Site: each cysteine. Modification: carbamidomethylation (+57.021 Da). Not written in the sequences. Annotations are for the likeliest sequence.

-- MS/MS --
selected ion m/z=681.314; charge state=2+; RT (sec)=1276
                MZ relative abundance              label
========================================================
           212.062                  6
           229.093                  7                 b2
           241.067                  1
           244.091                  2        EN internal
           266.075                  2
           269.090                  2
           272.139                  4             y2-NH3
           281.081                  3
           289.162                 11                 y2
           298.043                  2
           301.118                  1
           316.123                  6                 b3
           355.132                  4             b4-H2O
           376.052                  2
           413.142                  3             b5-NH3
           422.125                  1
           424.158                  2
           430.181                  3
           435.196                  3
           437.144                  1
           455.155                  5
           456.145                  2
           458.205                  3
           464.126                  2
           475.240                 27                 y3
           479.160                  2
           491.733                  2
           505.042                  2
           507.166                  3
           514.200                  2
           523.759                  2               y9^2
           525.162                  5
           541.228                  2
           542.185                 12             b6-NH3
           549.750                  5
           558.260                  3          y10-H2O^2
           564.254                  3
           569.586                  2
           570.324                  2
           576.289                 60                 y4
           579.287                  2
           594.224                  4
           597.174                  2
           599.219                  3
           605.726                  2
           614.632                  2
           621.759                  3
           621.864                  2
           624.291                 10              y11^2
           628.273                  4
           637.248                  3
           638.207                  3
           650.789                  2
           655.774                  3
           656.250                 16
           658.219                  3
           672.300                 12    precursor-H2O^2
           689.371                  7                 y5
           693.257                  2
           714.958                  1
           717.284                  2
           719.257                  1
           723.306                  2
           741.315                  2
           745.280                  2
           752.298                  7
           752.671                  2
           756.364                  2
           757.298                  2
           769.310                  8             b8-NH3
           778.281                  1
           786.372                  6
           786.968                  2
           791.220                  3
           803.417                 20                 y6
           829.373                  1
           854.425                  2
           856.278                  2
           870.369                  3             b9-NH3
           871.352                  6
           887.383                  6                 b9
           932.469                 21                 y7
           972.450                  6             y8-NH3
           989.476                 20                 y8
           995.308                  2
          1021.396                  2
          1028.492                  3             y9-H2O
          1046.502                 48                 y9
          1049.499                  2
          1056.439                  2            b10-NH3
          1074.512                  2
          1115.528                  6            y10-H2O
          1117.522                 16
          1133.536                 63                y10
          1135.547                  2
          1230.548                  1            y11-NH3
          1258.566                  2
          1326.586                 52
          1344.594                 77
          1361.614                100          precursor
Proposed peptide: NNSGGENITWNR (high, 99%)
PTMs: none
Elemental formula: C55H84N20O21
Monoisotopic mass: 1360.6120 Da
Matched intensity: 59%
Backbone bonds with an ion: 10 of 11
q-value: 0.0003
Observed mass: 1360.613 Da
Cleavage: one end was not made by the enzyme
Residues the ladder does not order: N11-R12

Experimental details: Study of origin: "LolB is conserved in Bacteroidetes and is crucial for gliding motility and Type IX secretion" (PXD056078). Taxon: Flavobacterium johnsoniae. Proteolysis was carried out with trypsin. The instrument used was timsTOF Pro.